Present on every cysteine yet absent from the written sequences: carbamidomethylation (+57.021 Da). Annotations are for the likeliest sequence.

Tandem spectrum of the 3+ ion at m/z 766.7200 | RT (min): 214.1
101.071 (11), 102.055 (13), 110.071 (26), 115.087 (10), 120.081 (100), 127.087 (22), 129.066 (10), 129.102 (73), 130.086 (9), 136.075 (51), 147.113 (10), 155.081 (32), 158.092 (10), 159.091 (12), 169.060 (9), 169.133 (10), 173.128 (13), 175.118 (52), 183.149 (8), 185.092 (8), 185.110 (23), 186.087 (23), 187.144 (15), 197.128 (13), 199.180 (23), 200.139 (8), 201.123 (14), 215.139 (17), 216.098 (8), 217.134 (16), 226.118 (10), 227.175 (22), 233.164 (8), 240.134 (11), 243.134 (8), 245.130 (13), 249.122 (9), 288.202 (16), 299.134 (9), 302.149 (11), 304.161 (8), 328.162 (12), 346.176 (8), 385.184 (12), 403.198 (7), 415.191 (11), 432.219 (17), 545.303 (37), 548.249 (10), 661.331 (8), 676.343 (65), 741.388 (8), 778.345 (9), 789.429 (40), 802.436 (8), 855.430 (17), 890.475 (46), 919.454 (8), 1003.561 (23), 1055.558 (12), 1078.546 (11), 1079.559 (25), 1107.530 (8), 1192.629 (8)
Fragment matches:
m/z 101.071: Imm-Q
m/z 102.055: Imm-E
m/z 120.081: Imm-F
m/z 127.087: a2
m/z 136.075: Imm-Y
m/z 155.081: b2
m/z 158.092: y1-NH3
m/z 173.128: IS-CO internal
m/z 175.118: y1
m/z 185.092: SP internal
m/z 187.144: LT-CO internal
m/z 197.128: LT-H2O internal
m/z 201.123: IS internal
m/z 215.139: LT internal
m/z 216.098: NT internal
m/z 217.134: PF-CO internal
m/z 243.134: EL internal
m/z 245.130: PF internal
m/z 249.122: FT internal
m/z 299.134: PSN internal
m/z 302.149: b3
m/z 304.161: y2
m/z 328.162: PFT-H2O internal
m/z 346.176: PFT internal
m/z 385.184: b4-H2O
m/z 403.198: b4
m/z 415.191: y3-NH3
m/z 432.219: y3
m/z 545.303: y4
m/z 548.249: b5-H2O
m/z 661.331: b6-H2O
m/z 676.343: y5
m/z 789.429: y6
m/z 890.475: y7
m/z 1003.561: y8
What it could be:
- GPFTYISPSNTELTLMIQER at M+1 [0.75]
- GPFTYISPSN[Deamidated]TELTLMIQER [0.10]
Organism: Homo sapiens; Neutral mass: 2297.138 Da (M+1 peak)

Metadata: Biological source: Homo sapiens. Recorded for this sample: material: primary fibroblasts; treatment: untreated control; extract: cytoplasmic fraction; method: LC-MS/MS data-dependent, Q Exactive, label-free. The digest was prepared with trypsin. The method of fragmentation was HCD.